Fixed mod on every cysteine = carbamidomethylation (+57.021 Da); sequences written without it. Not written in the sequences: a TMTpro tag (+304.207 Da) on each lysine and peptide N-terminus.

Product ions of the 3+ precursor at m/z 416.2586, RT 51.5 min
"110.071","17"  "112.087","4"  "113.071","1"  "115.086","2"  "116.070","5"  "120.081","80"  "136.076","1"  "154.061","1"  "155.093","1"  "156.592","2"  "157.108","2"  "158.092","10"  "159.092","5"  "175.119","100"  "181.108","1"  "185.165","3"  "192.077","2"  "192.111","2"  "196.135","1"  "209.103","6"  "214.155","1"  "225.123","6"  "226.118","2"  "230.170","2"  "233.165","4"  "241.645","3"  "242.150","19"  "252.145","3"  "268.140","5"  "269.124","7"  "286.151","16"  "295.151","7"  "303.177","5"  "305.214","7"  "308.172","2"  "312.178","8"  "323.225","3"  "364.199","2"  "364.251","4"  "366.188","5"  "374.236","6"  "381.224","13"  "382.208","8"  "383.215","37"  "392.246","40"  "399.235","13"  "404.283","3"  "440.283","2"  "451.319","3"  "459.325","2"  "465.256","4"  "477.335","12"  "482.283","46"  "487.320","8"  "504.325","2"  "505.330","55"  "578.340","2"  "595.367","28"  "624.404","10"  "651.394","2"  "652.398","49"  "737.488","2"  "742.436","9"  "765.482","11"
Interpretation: SIFLVAHR [99%]
Modified residues: only the fixed ones
Elemental formula: C52[13C]7H96N14[15N]2O13
Monoisotopic mass: 1245.7518 Da
Mass error: +1.7 ppm
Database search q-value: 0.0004
Protein match: Signal peptidase complex subunit 2 (Spcs2, D3ZD11)
Location: 138-145
Protein's organism: Rattus norvegicus
Precursor neutral mass: 1245.754 Da
Order not fixed by the main ion series: none
Matched peaks: 110.07 immonium H, 112.09 immonium R-NH3, 120.08 immonium F, 156.59 y2^2, 157.11 y1-H2O, 158.09 y1-NH3, 175.12 y1, 181.11 int. AH-CO, 192.11 y3^2, 209.10 int. AH, 241.65 y4^2, 295.15 y2-NH3, 305.21 intact tag, 308.17 int. VAH, 312.18 y2, 364.25 a1, 366.19 y3-NH3, 383.22 y3, 392.25 b1, 465.26 y4-NH3, 477.34 a2, 482.28 y4, 487.32 b2-H2O, 505.33 b2, 578.34 y5-NH3, 595.37 y5, 624.40 a3, 652.40 b3, 737.49 a4, 742.44 y6, 765.48 b4

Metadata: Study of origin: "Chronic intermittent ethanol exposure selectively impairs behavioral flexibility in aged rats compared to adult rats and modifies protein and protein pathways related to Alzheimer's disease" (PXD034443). The biological source of the sample is Rattus norvegicus. Sample details: material: hippocampus; time: young adult (8 weeks old at start); tmt mix: ethanol gavage and water gavage rats; fraction: 19. Digestion was done with trypsin. Mass spectrometer used: Q Exactive HF.